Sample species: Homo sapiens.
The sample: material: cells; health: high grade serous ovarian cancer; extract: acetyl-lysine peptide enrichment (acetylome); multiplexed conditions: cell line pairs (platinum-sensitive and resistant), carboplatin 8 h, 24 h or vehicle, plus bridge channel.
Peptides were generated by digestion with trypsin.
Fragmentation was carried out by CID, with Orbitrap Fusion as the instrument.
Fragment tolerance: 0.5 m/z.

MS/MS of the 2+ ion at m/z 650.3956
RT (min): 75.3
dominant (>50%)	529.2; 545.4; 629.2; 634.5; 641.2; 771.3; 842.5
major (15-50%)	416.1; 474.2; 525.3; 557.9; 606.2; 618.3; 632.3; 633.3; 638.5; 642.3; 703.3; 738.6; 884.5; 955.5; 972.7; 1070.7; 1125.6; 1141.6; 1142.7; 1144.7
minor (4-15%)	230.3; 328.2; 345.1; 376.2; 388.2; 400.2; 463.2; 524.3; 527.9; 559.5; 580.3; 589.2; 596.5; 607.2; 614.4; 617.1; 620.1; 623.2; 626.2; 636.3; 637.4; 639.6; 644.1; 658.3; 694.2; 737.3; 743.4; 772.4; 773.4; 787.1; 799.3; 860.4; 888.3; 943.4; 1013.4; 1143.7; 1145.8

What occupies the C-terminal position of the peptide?
Arginine, i.e. R.

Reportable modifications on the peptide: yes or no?
Yes; a TMT 6/10/11-plex tag on the N-terminus and acetylation on K8.

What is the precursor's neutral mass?
Result 1298.777 Da; calc: (m/z − 1.00728) × 2.

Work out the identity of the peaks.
{"y(2)+": 345.1, "y(5)+": 658.3, "y(6)+": 771.3, "y(7)+": 884.5, "y(8)+": 1013.4, "b(2)+": 416.1, "b(6)+": 842.5, "b(7)+": 955.5, "b(8)+": 1125.6, "y(2)-NH3+": 328.2, "a(2)+": 388.2, "b(3)+ or y(4)+": 529.2, "precursor-H2O++": 641.2, "y(6)+ M+1": 772.4}

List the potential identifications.
  [+229.1629]-GELLEAIK[+42.0106]R (0.99)

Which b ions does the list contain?
b2, b6, b7 and b8.

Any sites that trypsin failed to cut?
The peptide contains none.

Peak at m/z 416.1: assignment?
Ion: b(2)+. m/z: 416.1. Corresponds to the first 2 residues (GE), charge 1+.